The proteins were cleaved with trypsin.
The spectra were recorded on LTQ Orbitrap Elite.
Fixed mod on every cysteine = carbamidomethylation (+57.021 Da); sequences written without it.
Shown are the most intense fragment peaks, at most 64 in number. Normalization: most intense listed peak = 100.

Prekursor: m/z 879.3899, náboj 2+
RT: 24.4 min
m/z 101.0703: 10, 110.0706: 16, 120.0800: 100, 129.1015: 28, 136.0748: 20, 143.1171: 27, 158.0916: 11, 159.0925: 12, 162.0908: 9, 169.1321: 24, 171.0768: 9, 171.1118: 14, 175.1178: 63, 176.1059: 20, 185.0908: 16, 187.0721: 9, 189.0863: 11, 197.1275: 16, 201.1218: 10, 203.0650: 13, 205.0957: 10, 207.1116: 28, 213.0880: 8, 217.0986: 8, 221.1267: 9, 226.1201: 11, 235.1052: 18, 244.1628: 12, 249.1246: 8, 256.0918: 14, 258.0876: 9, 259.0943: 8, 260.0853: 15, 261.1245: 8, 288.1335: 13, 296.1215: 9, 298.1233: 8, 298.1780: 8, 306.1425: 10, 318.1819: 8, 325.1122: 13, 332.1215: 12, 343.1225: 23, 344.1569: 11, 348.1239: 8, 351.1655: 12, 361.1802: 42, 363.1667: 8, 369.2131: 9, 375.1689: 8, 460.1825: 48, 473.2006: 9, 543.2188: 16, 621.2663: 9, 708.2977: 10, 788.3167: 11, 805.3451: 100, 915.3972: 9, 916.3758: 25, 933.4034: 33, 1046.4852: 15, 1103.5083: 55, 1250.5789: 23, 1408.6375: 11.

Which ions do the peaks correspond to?
y1 +R = 175.1178, y3 +GE = 361.1802, y5 +ME = 621.2663, y6 +S = 708.2977, y7 +P = 805.3451, y8 +Q = 933.4034, y9 +I = 1046.4852, y10 +G = 1103.5083, y11 +F = 1250.5789, y13 +GT = 1408.6375, b2 +FS = 235.1052, y1-NH3 = 158.0916, y3-NH3 = 344.1569, y4-NH3 = 473.2006, y7-NH3 = 788.3167, y8-H2O = 915.3972, y8-NH3 = 916.3758, b2-H2O = 217.0986, b3-H2O = 332.1215, a2 = 207.1116, internal-GI-CO = 143.1171, internal-GI = 171.1118, internal-PS = 185.0908, internal-EG = 187.0721, internal-SD = 203.0650, internal-FG = 205.0957, internal-SDG = 260.0853, internal-GTF-H2O = 288.1335, internal-GTF = 306.1425, internal-FGI = 318.1819, internal-GTFG = 363.1667, imm. Q = 101.0703, imm. F = 120.0800

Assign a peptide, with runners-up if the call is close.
{"FSDGTFGIQPSMEGER": "very high"}

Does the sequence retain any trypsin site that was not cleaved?
None present.

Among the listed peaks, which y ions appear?
y1, y3, y5, y6, y7, y8, y9, y10, y11 and y13.

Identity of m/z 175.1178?
The m/z 175.1178 peak is y1, meaning the last residue (R), charge 1+.

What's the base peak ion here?
At m/z 805.3451: y7, corresponding to the last 7 residues (PSMEGER), charge 1+.